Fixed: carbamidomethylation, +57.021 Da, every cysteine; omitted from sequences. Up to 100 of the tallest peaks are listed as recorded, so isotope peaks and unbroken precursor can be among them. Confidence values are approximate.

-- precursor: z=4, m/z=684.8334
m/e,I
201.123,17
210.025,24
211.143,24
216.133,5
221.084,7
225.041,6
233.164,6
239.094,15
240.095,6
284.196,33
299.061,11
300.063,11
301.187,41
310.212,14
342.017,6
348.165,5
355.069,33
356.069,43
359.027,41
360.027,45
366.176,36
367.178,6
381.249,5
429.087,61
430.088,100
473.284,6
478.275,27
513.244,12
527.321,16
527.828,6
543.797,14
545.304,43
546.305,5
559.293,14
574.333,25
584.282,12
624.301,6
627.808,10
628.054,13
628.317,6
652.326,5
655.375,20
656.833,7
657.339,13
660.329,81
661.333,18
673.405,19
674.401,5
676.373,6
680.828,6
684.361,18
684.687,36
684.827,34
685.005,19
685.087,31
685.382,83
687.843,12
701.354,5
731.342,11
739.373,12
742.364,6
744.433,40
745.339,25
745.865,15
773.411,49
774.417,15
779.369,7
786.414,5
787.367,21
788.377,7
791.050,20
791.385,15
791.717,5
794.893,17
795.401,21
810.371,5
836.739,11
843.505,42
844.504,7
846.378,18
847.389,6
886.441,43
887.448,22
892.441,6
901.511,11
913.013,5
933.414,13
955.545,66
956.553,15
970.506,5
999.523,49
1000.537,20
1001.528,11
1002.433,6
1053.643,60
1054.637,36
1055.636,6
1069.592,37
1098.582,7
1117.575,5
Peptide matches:
1. DLHFAFDSSKVDAADSEKLN[Deamidated]GIAER (almost certain)
Modified residues: deamidation on N20
Chemical formula: C118H182N32O43
Monoisotopic mass: 2735.3039 Da
Precursor error: +0.2 ppm
Explained intensity: 27%
From protein: Probable outer membrane protein (PA1041, Q9I4T3)
Location: 102-126
Organism: Pseudomonas aeruginosa
Observed mass: 2735.304 Da
Peak identities: y6 = 660.329, y7 = 773.411, y5 = 545.304, b3 = 366.176, parent^4 = 684.827, y15^2+i = 795.401, y22^3 = 791.050, b7 = 846.378, y6+i = 661.333, y15^2 = 794.893, a2 = 201.123, y7+i = 774.417, y22^3+i = 791.385, y10^2 = 559.293, y23^4+i = 628.054, b8 = 933.414, b5 = 584.282, y13^2 = 687.843, b4 = 513.244, b6 = 731.342, y8 = 901.511, y23^3 = 836.739, y23^4 = 627.808, b11^2 = 624.301, b3+i = 367.178, b7+i = 847.389, b9-H2O = 1002.433, y10 = 1117.575, y22^3+2i = 791.717, b3-H2O = 348.165, y12^2 = 652.326, y5+i = 546.305, b15^2 = 810.371

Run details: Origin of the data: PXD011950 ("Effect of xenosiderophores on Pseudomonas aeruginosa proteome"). The sample derives from Pseudomonas aeruginosa PAO1. Experimental condition: strain: PAO1; material: cell lysate; medium: iron-starvation medium. Digested with trypsin. What were the spectra measured on? Q Exactive.